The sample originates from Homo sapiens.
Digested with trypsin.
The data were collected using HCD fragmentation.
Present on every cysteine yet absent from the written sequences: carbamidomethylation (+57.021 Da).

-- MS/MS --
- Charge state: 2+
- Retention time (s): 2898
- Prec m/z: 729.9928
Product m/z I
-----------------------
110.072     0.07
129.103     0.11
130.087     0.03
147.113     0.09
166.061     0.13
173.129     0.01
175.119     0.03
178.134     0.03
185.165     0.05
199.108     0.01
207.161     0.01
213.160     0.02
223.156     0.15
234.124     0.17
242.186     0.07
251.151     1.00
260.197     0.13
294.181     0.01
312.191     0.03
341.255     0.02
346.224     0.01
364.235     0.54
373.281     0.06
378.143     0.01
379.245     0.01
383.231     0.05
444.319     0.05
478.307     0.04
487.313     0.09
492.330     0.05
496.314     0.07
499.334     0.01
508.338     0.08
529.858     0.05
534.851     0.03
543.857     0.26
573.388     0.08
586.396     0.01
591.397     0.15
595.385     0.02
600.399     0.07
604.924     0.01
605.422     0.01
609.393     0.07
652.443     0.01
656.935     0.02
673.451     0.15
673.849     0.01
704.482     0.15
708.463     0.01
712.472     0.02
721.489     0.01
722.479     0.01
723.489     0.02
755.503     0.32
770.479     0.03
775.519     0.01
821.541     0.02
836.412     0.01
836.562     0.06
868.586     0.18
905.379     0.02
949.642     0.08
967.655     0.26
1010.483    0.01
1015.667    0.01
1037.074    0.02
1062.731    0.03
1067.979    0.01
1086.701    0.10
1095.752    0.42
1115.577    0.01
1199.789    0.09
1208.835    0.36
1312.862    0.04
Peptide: LHIKVIPTLALLK
How sure: 0.99
Modified residues: none
Chemical formula: C71H127N17O15
Calculated mass: 1457.9698 Da
Taxon: Homo sapiens
Neutral mass: 1457.971 Da
Residues the ladder does not order: P7-L9
What each peak is:
110.072  immonium H
129.103  y1-H2O
130.087  y1-NH3
147.113  y1
185.165  VI-CO internal
199.108  PT internal
213.160  VI internal
223.156  a2
242.186  y2-H2O
251.151  b2
260.197  y2
294.181  IPT-H2O internal
312.191  IPT internal
341.255  IKV internal
346.224  b3-H2O
364.235  b3
373.281  y3
379.245  HIK internal
383.231  PTLA internal
444.319  y4
492.330  b4
496.314  PTLAL internal
499.334  b9-H2O 2+
508.338  b9 2+
534.851  b10-H2O 2+
543.857  b10 2+
573.388  b5-H2O
591.397  b5
600.399  b11 2+
604.924  y11 2+
605.422  y11 2+ 13C
609.393  PTLALL internal
656.935  b12 2+
673.451  y12 2+
704.482  b6
755.503  y7
868.586  y8
949.642  y9-H2O
967.655  y9
1015.667  b9
1086.701  b10
1095.752  y10
1199.789  b11
1208.835  y11
1312.862  b12